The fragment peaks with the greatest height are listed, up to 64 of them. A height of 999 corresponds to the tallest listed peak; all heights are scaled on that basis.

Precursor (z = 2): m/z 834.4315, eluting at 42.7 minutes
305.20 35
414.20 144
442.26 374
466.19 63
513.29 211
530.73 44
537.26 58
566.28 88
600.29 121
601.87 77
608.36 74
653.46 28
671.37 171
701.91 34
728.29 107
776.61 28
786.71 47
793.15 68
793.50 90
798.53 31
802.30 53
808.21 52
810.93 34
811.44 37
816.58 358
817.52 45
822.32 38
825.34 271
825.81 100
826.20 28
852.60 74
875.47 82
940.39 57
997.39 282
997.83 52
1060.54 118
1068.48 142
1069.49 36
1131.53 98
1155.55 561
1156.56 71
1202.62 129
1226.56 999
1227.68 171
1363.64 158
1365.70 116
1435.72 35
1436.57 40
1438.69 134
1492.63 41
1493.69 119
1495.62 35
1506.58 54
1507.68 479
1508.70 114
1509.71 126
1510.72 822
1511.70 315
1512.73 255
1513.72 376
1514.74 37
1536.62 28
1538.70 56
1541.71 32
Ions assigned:
  414.20 a1
  442.26 b1
  466.19 y3
  513.29 b2
  530.73 b8^2
  537.26 y4
  566.28 b9^2
  600.29 b3
  601.87 b10^2
  608.36 y5
  653.46 b4-H2O
  671.37 b4
  728.29 b5
  793.50 y7
  825.34 precursor-H2O^2
  875.47 b6
  940.39 y8
  997.39 y9
  1060.54 b8
  1068.48 y10
  1069.49 y10 M+1
  1131.53 b9
  1155.55 y11
  1156.56 y11 M+1
  1202.62 b10
  1226.56 y12
  1227.68 y12 M+1
  1365.70 b11
  1493.69 b12
ID: [TMTpro]-HASAGFGQAAYQR
Posterior probability: 0.99
Other candidates: none
Elemental formula: C67[13C]7H111N21[15N]2O21
Calculated mass: 1666.8500 Da
Bond coverage: 11 of 12
Source protein: Neprosin PEP catalytic domain-containing protein (KY5_7519, A0A291QLY1)
Protein positions: 351-363
Species: Streptomyces formicae

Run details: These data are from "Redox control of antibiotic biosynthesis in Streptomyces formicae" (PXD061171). The sample comes from Streptomyces formicae. Recorded for this sample: material: whole-cell biomass; medium: SFM agar; time: 5 days growth. Protein cleavage by trypsin. MS2 spectra: CID, acquired on Orbitrap Eclipse. Fragment masses are of low resolution, good to about 0.5 m/z.